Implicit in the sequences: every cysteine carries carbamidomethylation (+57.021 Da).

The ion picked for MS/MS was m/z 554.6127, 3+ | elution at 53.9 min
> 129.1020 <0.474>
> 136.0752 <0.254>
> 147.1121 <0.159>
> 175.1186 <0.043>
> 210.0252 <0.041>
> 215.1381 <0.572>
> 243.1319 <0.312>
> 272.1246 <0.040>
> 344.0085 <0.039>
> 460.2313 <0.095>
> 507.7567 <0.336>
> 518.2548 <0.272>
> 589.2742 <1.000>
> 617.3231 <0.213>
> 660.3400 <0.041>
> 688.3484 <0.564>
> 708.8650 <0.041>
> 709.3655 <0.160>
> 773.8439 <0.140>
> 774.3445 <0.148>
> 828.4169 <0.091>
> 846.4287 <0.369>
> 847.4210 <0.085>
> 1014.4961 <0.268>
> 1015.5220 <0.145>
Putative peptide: RMTAEVQGTAVANGEK (prob. 90%)
Modifications: none | Chemical formula: C67H116N22O25S | Precursor error: -2.4 ppm | Bonds covered: 7 of 15 | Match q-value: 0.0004 | Protein match: Phosphate-specific transport system accessory protein PhoU (phoU, Q88C58) | Protein's organism: Pseudomonas putida | Residues the ladder does not order: R1-A4, G8-A10, A12-E15
What each peak is: y(1)-H2O (129.1020) | y(1) (147.1121) | b(4) (460.2313) | y(5) (518.2548) | b(5) (589.2742) | y(6) (617.3231) | b(6) (688.3484) | y(9)-H2O (828.4169) | y(9) (846.4287)

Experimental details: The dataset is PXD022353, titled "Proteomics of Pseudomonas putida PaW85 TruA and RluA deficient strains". Sample from Pseudomonas putida KT2440. Conditions of this sample: strain: PaW85 (KT2440 isogenic); material: whole cells; genotype: wild type; medium: M9 glucose + casamino acids; time: mid-log phase. Protease: trypsin. Mass spectrometer: LTQ Orbitrap XL.